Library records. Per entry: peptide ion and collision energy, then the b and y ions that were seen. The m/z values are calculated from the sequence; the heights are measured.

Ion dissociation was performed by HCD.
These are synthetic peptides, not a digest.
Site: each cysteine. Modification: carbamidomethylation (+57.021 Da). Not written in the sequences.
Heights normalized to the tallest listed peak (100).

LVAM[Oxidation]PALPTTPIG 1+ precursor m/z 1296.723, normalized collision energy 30
189.123	2	y2
213.160	9	b2
284.197	33	b3
286.176	71	y3
387.224	21	y4
431.232	62	b4
528.285	6	b5
585.324	100	y6
599.322	62	b6
698.408	24	y7
712.406	61	b7
866.498	27	y9
910.507	2	b9
1011.554	7	b10

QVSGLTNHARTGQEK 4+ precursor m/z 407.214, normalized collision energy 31
147.113	19	y1
228.134	2	b2
240.133	9	y6^3+
276.155	5	y2
309.498	9	y8^3+
315.166	1	b3
347.513	3	y9^3+
359.696	3	y6^2+
381.195	15	y10^3+
395.214	20	y7^2+
418.890	14	y11^3+
437.897	15	y12^3+
454.733	4	b9^2+
461.235	11	y4
463.744	42	y8^2+
466.908	16	y13^3+
485.272	1	b5
493.915	4	b14^3+
520.765	37	y9^2+
562.283	15	y5
571.289	100	y10^2+
627.831	20	y11^2+
656.342	24	y12^2+
699.858	10	y13^2+
700.362	6	b7
718.384	4	y6
789.421	11	y7
926.480	4	y8
1040.523	1	y9

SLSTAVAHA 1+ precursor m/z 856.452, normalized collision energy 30
201.123	7	b2
227.114	100	y2
298.151	63	y3
397.219	29	y4
460.240	16	b5
559.309	11	b6
630.346	10	b7
767.405	20	b8

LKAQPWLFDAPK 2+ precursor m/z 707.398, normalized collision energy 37
147.113	19	y1
242.186	49	b2
244.166	100	y2
313.223	30	b3
315.203	46	y3
430.230	32	y4
441.282	7	b4
487.261	5	y8^2+
577.298	44	y5
650.856	5	y11^2+
690.382	32	y6
724.414	3	b6
837.498	3	b7
876.461	15	y7
973.514	90	y8
1099.594	3	b9
1101.573	3	y9
1170.631	2	b10
1172.610	22	y10

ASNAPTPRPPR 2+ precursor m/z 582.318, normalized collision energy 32
159.076	10	b2
175.119	59	y1
272.172	7	y2
273.119	100	b3
311.693	22	y5^2+
344.156	76	b4
369.224	91	y3
410.743	50	y7^2+
446.262	40	y8^2+
495.262	7	b10^2+
503.283	41	y9^2+
546.799	36	y10^2+
622.378	22	y5
795.411	66	b8
820.479	81	y7
891.516	10	y8
892.464	5	b9
989.516	12	b10